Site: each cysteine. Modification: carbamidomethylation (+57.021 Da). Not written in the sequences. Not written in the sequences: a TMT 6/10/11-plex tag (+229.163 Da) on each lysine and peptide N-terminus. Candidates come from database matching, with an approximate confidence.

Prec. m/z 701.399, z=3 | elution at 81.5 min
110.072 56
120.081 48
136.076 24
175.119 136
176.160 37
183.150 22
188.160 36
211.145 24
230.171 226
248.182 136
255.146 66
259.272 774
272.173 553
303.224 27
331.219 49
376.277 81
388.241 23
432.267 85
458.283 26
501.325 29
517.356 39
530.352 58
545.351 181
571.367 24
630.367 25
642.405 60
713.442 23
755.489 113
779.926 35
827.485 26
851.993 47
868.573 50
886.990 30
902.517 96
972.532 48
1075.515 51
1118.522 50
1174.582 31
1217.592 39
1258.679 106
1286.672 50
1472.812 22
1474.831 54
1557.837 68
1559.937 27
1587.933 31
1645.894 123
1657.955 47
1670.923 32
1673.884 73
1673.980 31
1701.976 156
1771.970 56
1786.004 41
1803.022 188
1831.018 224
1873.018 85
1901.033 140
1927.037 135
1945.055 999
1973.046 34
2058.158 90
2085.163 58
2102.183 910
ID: no reliable match
Measured neutral mass: 2101.175 Da

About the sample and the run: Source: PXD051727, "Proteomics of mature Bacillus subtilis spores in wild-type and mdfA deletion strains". In terms of species, the sample is from Bacillus subtilis PY79. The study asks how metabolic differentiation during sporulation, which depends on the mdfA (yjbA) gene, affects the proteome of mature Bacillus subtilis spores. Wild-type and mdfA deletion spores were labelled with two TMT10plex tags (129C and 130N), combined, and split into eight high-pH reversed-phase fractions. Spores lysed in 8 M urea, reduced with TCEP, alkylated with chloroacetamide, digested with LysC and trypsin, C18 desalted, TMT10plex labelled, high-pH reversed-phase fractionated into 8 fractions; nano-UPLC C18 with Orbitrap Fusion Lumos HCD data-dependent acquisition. Recorded for this sample: strain: PY79; material: mature spores; extract: high pH reversed-phase peptide fraction; fraction: 6. Proteins were subjected to digestion with trypsin.